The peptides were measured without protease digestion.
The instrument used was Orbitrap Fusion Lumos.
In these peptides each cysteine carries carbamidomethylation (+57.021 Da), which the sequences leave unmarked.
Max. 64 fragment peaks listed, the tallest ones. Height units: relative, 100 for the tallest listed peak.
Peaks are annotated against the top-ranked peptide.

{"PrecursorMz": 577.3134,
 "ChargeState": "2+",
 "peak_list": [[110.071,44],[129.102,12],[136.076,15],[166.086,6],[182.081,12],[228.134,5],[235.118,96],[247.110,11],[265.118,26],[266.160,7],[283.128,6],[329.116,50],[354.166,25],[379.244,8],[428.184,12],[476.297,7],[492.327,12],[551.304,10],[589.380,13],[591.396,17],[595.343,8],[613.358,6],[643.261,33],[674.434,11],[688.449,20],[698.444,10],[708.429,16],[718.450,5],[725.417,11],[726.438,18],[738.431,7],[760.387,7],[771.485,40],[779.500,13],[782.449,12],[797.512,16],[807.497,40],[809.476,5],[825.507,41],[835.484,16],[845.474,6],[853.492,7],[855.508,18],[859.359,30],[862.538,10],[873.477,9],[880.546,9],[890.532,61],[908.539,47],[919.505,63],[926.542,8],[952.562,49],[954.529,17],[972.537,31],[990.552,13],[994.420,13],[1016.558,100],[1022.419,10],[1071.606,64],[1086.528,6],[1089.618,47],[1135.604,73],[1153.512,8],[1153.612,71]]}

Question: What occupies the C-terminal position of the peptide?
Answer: Tyrosine (Y).

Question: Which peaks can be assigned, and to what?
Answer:
  182.081 y1
  329.116 y2
  428.184 y3
  782.449 y6
  919.505 y7
  1016.558 y8
  235.118 b2
  613.358 b5
  726.438 b6
  825.507 b7
  972.537 b8
  265.118 y2-64
  718.450 y6-64
  855.508 y7-64
  952.562 y8-64
  354.166 b3-18
  595.343 b5-18
  708.429 b6-18
  807.497 b7-18
  908.539 b8-64
  954.529 b8-18
  698.444 a6
  797.512 a7
  1153.612 prec
  247.110 internal-VM(ox)
  266.160 internal-HK
  379.244 internal-HKI
  476.297 internal-PHKI
  492.327 internal-HKII
  589.380 internal-PHKII
  688.449 internal-PHKIIV
  110.071 immonium H
  136.076 immonium Y

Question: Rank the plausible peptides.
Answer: HPHKIIVM(ox)Y
Probability correct: 0.99

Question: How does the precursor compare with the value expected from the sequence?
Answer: The theoretical m/z is 577.3130, which gives an error of +0.7 ppm.

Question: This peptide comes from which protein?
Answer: Cyclin-L1 (CCNL1, Q9UK58, Homo sapiens), residues 200 to 208; the same sequence is also encoded elsewhere (other genes: 1).